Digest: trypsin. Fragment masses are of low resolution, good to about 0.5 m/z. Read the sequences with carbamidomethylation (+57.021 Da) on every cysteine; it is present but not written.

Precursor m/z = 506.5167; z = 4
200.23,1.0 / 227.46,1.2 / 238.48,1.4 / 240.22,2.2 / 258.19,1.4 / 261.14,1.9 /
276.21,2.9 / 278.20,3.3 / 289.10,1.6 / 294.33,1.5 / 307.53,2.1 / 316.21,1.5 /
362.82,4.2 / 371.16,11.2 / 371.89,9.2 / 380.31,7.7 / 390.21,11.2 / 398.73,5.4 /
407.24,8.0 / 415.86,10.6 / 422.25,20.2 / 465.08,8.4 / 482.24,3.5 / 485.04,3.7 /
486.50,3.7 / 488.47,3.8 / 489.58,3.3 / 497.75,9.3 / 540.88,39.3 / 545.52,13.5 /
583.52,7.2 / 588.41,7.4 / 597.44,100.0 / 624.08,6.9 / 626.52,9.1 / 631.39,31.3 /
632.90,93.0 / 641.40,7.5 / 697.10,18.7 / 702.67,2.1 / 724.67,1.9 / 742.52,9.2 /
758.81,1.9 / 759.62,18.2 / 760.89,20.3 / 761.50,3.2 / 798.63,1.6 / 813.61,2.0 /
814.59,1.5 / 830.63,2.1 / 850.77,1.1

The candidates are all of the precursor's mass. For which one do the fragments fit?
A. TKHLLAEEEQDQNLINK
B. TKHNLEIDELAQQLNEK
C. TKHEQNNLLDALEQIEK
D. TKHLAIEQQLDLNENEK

Answer: B (TKHNLEIDELAQQLNEK). Matched fragment ions of the b and y series: 7 for A, 20 for B, 14 for C and 9 for D.

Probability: 99%
Peak assignments:
y(2)	276.21
y(3)	390.21
y(5)	631.39
y(6)	759.62
y(6)(2+)	380.31
y(7)	830.63
y(7)(2+)	415.86
b(9)(2+)	540.88
b(10)(2+)	597.44
b(11)(2+)	632.90
b(11)(3+)	422.25
b(12)(2+)	697.10
b(12)(3+)	465.08
b(13)(2+)	760.89
b(14)(3+)	545.52
b(16)(3+)	626.52
y(6)-NH3	742.52
b(10)-H2O(2+)	588.41